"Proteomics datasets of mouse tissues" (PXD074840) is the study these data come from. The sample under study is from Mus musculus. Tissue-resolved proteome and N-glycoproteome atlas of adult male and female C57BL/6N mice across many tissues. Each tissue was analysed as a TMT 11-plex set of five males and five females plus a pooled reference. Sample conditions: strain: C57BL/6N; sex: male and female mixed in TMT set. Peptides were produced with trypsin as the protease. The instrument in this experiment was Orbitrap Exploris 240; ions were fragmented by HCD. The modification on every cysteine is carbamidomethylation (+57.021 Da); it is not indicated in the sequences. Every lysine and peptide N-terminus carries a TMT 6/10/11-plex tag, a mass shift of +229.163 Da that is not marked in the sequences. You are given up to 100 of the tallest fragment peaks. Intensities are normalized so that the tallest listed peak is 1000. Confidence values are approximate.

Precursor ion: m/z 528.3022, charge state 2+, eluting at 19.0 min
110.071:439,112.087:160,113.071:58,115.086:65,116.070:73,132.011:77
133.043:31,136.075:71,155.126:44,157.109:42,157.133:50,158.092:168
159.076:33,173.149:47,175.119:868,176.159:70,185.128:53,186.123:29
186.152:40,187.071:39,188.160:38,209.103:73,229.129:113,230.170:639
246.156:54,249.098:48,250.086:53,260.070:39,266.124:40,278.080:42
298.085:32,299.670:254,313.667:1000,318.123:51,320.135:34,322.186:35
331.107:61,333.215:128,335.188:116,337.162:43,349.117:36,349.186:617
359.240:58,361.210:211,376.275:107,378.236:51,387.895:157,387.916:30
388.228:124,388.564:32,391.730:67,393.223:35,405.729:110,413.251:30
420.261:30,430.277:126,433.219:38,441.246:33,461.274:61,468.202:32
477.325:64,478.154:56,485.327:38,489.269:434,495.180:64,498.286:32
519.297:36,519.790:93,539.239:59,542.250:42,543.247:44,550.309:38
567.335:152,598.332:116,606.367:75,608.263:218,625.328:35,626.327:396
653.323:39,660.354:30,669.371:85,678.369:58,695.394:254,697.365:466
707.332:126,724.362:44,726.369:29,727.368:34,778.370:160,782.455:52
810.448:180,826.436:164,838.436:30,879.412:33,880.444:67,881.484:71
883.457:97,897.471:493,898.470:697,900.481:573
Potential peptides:
#1 MQHAIAR	0.99
PTMs: only the fixed ones
Chemical formula: C42[13C]4H79N14[15N]O11S
Theoretical neutral mass: 1054.5909 Da
Mass error: -1.0 ppm
Bonds covered: 6 of 6
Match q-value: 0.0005
Source protein: Pyruvate kinase PKLR (Pklr, P53657)
Observed mass: 1054.590 Da
Order taken from the database: none
Ion assignments: 175.12 [y1], 230.17 [cleaved tag], 349.19 [b4++], 697.37 [b4], 110.07 [imm H], 489.27 [b2], 626.33 [b3], 695.39 [y6], 361.21 [b1], 810.45 [b5], 158.09 [y1-NH3], 112.09 [imm R-NH3], 567.34 [y5], 333.22 [a1], 430.28 [y4], 598.33 [a3], 229.13 [y2-NH3], 405.73 [b5++], 519.79 [precursor-NH3++], 669.37 [a4], 209.10 [internal HA], 881.48 [b6], 461.27 [a2], 678.37 [y6-NH3], 359.24 [y3], 246.16 [y2], 185.13 [internal AI], 782.46 [a5], 157.13 [internal AI-CO], 337.16 [internal QHA], 157.11 [y1-H2O], 266.12 [internal QH], 550.31 [y5-NH3], 519.30 [precursor-H2O++], 393.22 [internal HAIA], 322.19 [internal HAI], 441.25 [b6++], 413.25 [y4-NH3]